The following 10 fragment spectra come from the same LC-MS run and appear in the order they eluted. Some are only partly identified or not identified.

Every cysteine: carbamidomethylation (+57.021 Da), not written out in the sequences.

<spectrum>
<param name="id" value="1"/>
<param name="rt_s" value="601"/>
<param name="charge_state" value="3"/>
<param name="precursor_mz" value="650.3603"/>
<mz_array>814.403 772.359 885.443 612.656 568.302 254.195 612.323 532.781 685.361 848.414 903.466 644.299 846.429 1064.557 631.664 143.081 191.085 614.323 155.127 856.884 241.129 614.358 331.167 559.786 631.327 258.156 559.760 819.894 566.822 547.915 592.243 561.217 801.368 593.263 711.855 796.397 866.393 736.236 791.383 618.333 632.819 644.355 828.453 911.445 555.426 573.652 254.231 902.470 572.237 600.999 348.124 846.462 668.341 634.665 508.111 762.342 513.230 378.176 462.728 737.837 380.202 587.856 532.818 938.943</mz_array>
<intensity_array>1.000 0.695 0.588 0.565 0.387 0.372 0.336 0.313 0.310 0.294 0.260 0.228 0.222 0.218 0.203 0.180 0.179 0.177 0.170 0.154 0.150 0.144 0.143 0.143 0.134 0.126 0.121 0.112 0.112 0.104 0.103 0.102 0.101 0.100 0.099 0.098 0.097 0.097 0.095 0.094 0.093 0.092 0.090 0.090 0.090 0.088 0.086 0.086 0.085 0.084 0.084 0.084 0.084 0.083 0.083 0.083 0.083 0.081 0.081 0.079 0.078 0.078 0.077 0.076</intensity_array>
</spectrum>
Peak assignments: no ion series assigned
Sequence: not identified
Observed mass: 1948.059 Da

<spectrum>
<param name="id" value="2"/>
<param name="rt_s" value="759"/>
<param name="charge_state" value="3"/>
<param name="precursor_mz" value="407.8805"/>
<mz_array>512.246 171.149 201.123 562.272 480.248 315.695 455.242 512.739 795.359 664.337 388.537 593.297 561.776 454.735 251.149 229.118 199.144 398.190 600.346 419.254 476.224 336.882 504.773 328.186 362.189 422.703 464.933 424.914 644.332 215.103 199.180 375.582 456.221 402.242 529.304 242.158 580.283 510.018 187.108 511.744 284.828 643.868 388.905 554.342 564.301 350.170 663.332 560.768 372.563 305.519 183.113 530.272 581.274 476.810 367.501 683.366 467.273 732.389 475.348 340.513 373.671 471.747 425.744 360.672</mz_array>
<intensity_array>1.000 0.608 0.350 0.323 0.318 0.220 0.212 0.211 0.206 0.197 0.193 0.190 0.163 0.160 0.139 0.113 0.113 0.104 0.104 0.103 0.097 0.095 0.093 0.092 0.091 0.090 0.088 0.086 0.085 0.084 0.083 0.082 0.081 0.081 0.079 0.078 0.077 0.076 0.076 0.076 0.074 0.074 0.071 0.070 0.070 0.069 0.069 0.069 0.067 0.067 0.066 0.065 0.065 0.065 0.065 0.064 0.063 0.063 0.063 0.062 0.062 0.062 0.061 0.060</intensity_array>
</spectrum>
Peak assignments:
593.30  y5
664.34  y6
398.19  y7^2
454.74  y8^2
512.25  y9^2
561.78  y10^2
199.14  b2
529.30  y5-64
480.25  y9-64^2
171.15  a2
328.19  internal-VDL
Sequence: VVDLMAHM(+15.99)ASK(+4.03)
ID confidence: confident
Other contenders: none
Matched intensity: 36% | Protein: Glyceraldehyde-3-phosphate dehydrogenase (GAPDH, P04406) | Taxon: Homo sapiens | Observed mass: 1220.620 Da

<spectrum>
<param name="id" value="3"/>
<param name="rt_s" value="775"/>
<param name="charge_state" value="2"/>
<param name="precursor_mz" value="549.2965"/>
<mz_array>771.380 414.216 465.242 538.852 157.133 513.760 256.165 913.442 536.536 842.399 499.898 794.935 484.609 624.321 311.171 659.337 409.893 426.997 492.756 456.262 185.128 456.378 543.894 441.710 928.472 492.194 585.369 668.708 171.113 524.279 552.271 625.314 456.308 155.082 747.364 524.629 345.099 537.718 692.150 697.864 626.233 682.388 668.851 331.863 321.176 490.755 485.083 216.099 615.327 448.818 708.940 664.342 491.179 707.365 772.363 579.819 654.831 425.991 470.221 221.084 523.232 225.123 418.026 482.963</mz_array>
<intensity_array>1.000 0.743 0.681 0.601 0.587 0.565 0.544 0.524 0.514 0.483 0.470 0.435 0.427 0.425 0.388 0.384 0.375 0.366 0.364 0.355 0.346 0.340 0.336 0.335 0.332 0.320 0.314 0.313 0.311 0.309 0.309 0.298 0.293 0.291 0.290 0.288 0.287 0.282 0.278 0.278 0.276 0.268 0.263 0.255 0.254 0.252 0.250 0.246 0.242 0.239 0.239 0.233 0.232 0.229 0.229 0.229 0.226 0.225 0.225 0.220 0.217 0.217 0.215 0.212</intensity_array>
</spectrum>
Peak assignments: no ion series assigned
Sequence: no confident match
Observed mass: 1096.578 Da

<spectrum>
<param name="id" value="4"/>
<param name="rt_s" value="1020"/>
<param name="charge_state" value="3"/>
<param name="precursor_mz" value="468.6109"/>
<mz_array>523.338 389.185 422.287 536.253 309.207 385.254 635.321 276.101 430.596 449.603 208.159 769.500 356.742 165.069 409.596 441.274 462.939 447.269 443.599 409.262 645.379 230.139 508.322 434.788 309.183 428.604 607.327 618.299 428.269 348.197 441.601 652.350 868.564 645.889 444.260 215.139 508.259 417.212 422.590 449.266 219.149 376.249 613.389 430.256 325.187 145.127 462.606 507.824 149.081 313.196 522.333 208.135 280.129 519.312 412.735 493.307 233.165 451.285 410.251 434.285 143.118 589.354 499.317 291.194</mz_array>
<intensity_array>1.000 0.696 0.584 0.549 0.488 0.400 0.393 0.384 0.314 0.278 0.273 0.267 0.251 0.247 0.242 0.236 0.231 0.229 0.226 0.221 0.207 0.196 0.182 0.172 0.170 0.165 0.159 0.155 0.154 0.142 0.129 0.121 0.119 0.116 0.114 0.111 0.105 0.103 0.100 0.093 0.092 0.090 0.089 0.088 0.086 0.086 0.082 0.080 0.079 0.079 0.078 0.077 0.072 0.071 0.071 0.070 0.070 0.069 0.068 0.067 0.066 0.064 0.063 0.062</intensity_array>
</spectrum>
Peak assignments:
208.16  y2
309.21  y3
422.29  y4
523.34  y5
430.60  y11^3
449.60  y12^3
291.19  y3-18
462.61  parent-18^3
462.94  parent-17^3
389.19  internal-M(+15.99)QI
536.25  internal-M(+15.99)QIF
Sequence: GGM(+15.99)QIFVK(+4.03)TLTGK(+4.03)
ID confidence: tentative
Other contenders: none
Observed mass: 1402.811 Da

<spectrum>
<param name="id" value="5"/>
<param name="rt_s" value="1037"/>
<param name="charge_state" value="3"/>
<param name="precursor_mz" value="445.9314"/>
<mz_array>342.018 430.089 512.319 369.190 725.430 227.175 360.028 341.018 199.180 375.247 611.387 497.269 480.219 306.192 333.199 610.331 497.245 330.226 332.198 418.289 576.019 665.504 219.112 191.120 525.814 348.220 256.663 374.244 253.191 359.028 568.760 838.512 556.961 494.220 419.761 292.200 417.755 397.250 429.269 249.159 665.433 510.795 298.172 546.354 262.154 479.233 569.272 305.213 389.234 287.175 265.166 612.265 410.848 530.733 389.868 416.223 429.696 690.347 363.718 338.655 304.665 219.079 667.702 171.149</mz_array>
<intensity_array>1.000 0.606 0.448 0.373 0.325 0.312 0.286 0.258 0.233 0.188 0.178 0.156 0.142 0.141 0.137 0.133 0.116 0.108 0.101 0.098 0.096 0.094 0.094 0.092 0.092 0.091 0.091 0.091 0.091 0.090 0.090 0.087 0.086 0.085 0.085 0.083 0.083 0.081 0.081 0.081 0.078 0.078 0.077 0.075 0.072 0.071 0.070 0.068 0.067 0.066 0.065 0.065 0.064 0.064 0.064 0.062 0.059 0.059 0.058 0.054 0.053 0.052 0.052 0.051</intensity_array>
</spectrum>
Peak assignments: no ion series assigned
Sequence: none found
Observed mass: 1334.772 Da

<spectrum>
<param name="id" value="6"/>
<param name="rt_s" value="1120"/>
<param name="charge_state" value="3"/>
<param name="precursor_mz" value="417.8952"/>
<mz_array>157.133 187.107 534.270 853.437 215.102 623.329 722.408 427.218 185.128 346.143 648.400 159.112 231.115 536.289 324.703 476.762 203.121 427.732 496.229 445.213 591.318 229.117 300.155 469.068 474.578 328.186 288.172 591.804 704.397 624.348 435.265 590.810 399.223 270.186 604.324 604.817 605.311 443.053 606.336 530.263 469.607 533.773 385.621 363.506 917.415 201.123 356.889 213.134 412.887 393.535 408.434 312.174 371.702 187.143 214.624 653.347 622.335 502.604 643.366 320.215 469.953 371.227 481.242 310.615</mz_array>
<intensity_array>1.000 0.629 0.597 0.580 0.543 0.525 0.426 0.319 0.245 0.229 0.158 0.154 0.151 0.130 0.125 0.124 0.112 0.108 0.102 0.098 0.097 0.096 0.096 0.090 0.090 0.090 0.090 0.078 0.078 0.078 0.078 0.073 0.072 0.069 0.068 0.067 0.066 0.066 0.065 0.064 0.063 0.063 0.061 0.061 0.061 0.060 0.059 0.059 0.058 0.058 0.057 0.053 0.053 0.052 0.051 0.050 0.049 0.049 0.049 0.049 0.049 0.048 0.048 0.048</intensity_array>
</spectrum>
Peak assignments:
435.27  y3
312.17  y5^2
722.41  y6
853.44  y7
476.76  y8^2
534.27  y9^2
590.81  y10^2
185.13  b2
300.16  b3
399.22  b4
530.26  b5
270.19  y2-18
704.40  y6-18
157.13  a2
371.23  a4
328.19  internal-LDV
346.14  internal-DVM
Sequence: ALDVMVSTFHK(+4.03)
ID confidence: confident
Other contenders: none
Matched intensity: 42% | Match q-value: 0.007 | Protein: Protein S100-A4 (S100A4, P26447) | Taxon: Homo sapiens | Observed mass: 1250.664 Da

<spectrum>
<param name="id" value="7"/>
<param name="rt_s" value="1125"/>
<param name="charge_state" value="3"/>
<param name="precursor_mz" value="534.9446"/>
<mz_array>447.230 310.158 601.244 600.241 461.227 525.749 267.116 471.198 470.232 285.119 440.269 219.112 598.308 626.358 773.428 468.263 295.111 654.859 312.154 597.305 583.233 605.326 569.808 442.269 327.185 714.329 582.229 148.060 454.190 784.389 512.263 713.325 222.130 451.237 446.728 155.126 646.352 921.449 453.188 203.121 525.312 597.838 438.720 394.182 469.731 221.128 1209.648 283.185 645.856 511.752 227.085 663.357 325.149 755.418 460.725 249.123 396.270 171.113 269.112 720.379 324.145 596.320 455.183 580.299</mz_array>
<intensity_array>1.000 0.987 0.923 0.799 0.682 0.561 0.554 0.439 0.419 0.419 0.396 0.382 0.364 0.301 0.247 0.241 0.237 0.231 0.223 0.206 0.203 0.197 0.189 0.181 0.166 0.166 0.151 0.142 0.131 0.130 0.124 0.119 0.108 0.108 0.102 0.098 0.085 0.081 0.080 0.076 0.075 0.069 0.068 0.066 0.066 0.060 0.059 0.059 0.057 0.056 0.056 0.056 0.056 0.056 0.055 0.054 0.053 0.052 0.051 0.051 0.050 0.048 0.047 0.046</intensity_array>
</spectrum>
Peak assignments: no ion series assigned
Sequence: unassigned
Observed mass: 1601.812 Da

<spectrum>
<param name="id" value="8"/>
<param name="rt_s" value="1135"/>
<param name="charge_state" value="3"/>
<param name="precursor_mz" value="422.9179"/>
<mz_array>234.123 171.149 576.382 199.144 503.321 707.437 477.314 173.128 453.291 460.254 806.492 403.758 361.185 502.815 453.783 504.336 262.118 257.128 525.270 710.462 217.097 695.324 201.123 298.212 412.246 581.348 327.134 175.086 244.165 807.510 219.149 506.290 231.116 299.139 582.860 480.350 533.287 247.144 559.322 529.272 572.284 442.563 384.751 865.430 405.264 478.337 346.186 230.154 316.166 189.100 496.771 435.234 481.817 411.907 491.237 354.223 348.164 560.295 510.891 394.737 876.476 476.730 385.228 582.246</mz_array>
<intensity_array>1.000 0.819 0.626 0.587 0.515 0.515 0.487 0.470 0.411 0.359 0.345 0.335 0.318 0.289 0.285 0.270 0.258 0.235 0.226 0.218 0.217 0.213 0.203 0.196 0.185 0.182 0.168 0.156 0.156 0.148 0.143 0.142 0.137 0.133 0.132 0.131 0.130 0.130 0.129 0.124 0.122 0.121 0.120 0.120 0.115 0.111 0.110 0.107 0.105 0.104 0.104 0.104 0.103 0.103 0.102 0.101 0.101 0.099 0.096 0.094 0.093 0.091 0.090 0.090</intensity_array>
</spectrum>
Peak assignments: no ion series assigned
Sequence: no peptide assigned
Observed mass: 1265.732 Da

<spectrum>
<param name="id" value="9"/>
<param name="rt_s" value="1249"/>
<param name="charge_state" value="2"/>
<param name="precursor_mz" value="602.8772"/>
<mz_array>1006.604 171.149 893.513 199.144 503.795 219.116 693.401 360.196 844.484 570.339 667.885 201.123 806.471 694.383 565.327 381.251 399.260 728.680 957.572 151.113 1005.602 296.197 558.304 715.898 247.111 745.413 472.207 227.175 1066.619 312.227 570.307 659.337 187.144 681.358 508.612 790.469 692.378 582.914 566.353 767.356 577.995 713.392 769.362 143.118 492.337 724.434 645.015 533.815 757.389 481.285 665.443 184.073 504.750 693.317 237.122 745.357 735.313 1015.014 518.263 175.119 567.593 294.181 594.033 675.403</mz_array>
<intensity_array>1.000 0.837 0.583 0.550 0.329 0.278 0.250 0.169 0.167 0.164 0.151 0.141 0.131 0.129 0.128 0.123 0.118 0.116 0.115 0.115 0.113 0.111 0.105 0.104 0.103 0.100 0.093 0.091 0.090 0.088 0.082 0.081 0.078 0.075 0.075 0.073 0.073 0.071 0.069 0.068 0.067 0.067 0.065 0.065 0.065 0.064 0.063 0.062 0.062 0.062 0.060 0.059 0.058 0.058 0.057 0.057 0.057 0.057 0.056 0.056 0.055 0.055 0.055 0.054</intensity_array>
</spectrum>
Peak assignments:
693.40  y6
893.51  y8
1006.60  y9
199.14  b2
312.23  b3
399.26  b4
675.40  y6-18
381.25  b4-18
171.15  a2
201.12  internal-IS
Sequence: VVISLQLTAEK(+4.03)
ID confidence: doubtful
Other contenders: none
Observed mass: 1203.740 Da

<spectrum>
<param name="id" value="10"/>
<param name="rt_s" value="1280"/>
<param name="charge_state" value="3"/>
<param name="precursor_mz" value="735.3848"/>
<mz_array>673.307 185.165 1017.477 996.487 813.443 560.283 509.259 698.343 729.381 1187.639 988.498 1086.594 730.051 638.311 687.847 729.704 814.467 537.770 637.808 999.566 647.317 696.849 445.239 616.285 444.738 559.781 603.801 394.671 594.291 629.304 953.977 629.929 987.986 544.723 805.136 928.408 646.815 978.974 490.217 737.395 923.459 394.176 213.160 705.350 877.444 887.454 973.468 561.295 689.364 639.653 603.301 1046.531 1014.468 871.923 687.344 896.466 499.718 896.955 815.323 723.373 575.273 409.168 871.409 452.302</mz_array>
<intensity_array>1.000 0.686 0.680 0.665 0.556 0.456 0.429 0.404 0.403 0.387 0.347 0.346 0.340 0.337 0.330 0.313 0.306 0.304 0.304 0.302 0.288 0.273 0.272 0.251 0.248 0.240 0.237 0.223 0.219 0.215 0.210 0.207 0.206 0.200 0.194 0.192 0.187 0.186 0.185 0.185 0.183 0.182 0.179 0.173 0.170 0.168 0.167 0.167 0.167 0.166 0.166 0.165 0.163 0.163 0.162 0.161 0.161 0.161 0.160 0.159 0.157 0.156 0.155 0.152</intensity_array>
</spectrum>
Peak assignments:
452.30  y4
999.57  y9
1086.59  y10
1187.64  y11
213.16  b2
444.74  b8^2
509.26  b9^2
559.78  b10^2
603.30  b11^2
646.82  b12^2
887.45  y16-17^2
987.99  y18-17^2
594.29  b11-18^2
637.81  b12-18^2
687.34  b13-18^2
185.17  a2
729.38  parent-18^3
729.70  parent-17^3
445.24  b8^2 iso1
603.80  b11^2 iso1
638.31  b12-18^2 iso1
647.32  b12^2 iso1
Sequence: LVSNHSLHETSSVFVDSLTK(+4.03)
ID confidence: tentative
Other contenders: none
Observed mass: 2203.133 Da

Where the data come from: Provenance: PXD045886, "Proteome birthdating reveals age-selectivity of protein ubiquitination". Species: Homo sapiens. Sample conditions: treatment: vehicle (DMSO). Digestion protease: trypsin. Instrument: Orbitrap Fusion Lumos, HCD.